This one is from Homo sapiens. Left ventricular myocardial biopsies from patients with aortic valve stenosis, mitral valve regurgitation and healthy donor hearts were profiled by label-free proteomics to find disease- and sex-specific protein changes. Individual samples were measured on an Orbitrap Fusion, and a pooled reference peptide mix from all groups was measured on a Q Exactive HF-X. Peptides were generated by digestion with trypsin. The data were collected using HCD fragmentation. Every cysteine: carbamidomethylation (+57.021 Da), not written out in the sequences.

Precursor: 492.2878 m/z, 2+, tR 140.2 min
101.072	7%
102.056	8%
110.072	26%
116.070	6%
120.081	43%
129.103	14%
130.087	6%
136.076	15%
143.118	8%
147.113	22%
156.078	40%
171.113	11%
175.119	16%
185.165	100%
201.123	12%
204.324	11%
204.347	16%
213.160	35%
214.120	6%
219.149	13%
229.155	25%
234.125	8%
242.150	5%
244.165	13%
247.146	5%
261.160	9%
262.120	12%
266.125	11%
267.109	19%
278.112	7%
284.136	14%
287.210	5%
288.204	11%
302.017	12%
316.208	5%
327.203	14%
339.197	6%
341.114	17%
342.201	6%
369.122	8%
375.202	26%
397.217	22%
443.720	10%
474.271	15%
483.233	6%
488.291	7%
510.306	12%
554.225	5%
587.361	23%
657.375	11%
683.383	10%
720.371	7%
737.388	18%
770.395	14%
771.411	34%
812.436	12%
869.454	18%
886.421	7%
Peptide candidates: {"IVNFLLQH": "99%"}
PTMs: none
Intensity explained: 57%
Cleavages seen: 6 of 7
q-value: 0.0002
Organism: Homo sapiens
Ions assigned:
imm(Q)	101.072
imm(H)	110.072
imm(F)	120.081
y1	156.078
a2	185.165
b2	213.160
VN internal	214.120
NF-CO internal	234.125
LQ internal	242.150
y4-NH3(2+)	247.146
FL internal	261.160
NF internal	262.120
y2-H2O	266.125
y2-NH3	267.109
y2	284.136
b3	327.203
NFL internal	375.202
y3	397.217
b4	474.271
NFLL internal	488.291
y4	510.306
b5	587.361
y5	657.375
y6	771.411